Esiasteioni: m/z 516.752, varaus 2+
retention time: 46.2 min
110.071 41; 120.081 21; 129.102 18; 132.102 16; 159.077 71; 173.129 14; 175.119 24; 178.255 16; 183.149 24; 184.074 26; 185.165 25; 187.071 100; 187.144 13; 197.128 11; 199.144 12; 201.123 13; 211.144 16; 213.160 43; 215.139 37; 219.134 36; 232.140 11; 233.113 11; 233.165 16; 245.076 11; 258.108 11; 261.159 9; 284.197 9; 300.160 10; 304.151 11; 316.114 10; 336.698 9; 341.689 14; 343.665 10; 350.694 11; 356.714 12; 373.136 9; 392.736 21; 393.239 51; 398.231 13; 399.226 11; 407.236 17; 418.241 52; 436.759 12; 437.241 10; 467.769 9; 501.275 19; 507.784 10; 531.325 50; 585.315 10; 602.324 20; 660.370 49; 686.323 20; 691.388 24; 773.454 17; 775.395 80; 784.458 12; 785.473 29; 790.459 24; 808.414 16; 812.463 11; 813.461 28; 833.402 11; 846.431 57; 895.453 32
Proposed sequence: DAADELSVGR - 99%
Modifications: none
Formula: C41H69N13O18
Monoisotopic mass: 1031.4884 Da
Intensity explained: 36%
Cleavages seen: 7 of 9
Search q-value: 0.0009
Protein's organism: Homo sapiens
Measured neutral mass: 1031.489 Da
Assignments:
110.071 41 "none"; 120.081 21 "none"; 129.102 18 "none"; 132.102 16 "none"; 159.077 71 "a(2)"; 173.129 14 "none"; 175.119 24 "y(1)"; 178.255 16 "none"; 183.149 24 "none"; 184.074 26 "none"; 185.165 25 "none"; 187.071 100 "b(2)"; 187.144 13 "none"; 197.128 11 "none"; 199.144 12 "none"; 201.123 13 "none"; 211.144 16 "none"; 213.160 43 "none"; 215.139 37 "none"; 219.134 36 "none"; 232.140 11 "y(2)"; 233.113 11 "none"; 233.165 16 "none"; 245.076 11 "none"; 258.108 11 "b(3)"; 261.159 9 "none"; 284.197 9 "none"; 300.160 10 "none"; 304.151 11 "none"; 316.114 10 "int(ADE)"; 336.698 9 "none"; 341.689 14 "none"; 343.665 10 "none"; 350.694 11 "none"; 356.714 12 "none"; 373.136 9 "b(4)"; 392.736 21 "none"; 393.239 51 "none"; 398.231 13 "none"; 399.226 11 "none"; 407.236 17 "none"; 418.241 52 "y(4)"; 436.759 12 "none"; 437.241 10 "none"; 467.769 9 "none"; 501.275 19 "none"; 507.784 10 "none"; 531.325 50 "y(5)"; 585.315 10 "none"; 602.324 20 "none"; 660.370 49 "y(6)"; 686.323 20 "none"; 691.388 24 "none"; 773.454 17 "none"; 775.395 80 "y(7)"; 784.458 12 "none"; 785.473 29 "none"; 790.459 24 "none"; 808.414 16 "none"; 812.463 11 "none"; 813.461 28 "none"; 833.402 11 "none"; 846.431 57 "y(8)"; 895.453 32 "none"

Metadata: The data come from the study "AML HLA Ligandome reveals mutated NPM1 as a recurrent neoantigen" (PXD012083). Origin (species): Homo sapiens. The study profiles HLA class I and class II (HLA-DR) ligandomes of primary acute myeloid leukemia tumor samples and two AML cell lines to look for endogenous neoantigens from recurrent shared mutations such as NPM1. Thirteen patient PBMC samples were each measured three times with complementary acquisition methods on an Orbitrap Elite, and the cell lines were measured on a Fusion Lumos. Sample conditions: clinical group: acute myeloid leukemia; extract: HLA-bound peptides (immunoprecipitation). Digestion enzyme: none used. Fragmentation by HCD.